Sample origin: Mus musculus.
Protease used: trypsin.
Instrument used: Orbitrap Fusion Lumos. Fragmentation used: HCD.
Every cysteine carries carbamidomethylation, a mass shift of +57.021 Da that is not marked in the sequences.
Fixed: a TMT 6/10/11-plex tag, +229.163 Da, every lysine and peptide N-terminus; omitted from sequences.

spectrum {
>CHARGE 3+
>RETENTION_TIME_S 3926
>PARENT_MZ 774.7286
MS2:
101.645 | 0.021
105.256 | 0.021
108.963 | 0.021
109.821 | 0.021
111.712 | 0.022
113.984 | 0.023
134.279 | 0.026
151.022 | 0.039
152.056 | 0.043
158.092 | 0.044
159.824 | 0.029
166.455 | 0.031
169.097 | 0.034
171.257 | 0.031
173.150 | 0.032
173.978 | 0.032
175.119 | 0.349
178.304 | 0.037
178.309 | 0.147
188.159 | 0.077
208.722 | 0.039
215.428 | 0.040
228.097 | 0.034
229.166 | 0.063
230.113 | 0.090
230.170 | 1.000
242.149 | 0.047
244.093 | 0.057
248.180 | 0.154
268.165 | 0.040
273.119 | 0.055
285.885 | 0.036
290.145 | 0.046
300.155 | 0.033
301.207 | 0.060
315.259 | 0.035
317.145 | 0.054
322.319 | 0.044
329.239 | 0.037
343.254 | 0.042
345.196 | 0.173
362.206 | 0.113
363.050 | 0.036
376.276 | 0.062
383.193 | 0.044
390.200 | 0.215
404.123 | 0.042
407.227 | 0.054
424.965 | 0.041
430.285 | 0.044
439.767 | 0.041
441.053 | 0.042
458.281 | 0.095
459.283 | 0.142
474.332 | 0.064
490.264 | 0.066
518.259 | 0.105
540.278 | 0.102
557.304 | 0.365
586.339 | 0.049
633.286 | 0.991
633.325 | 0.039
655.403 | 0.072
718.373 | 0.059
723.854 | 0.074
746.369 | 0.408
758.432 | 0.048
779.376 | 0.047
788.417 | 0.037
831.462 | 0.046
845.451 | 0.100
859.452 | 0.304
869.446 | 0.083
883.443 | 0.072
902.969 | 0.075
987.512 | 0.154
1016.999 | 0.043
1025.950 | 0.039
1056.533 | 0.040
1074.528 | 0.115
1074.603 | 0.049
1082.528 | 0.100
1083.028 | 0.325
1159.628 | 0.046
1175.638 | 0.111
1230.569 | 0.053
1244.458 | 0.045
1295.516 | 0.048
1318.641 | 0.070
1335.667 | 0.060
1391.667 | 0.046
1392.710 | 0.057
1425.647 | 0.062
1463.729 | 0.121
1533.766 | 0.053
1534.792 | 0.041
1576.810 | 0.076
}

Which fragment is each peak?
175.119 -> y(1); 290.145 -> y(2); 557.304 -> y(5); 1175.638 -> y(8); 1335.667 -> y(9); 1463.729 -> y(10); 1576.810 -> y(11); 845.451 -> y(12)(2+); 902.969 -> y(13)(2+); 390.200 -> b(1); 518.259 -> b(2); 633.286 -> b(3); 746.369 -> b(4); 859.452 -> b(5); 987.512 -> b(6); 883.443 -> b(10)(2+); 1074.528 -> b(14)(2+); 158.092 -> y(1)-NH3; 273.119 -> y(2)-NH3; 540.278 -> y(5)-NH3; 1318.641 -> y(9)-NH3; 723.854 -> y(10)-NH3(2+); 1230.569 -> b(8)-H2O; 362.206 -> a(1); 490.264 -> a(2); 718.373 -> a(4); 831.462 -> a(5); 242.149 -> LQ internal; 244.093 -> QD internal; 268.165 -> PGL internal; 383.193 -> PGLD internal; 779.376 -> CTCK internal; 230.170 -> tag ion

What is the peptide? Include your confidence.
CQDILQCTCKPGLDR, 0.99

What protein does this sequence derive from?
Mucin-13 (Muc13, P19467), residues 402 to 416.

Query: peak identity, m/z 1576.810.
Assignment for m/z 1576.810: y(11), i.e. the last 11 residues (LQCTCKPGLDR), charge 1+.

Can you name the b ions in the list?
b1, b2, b3, b4, b5, b6, b10 and b14.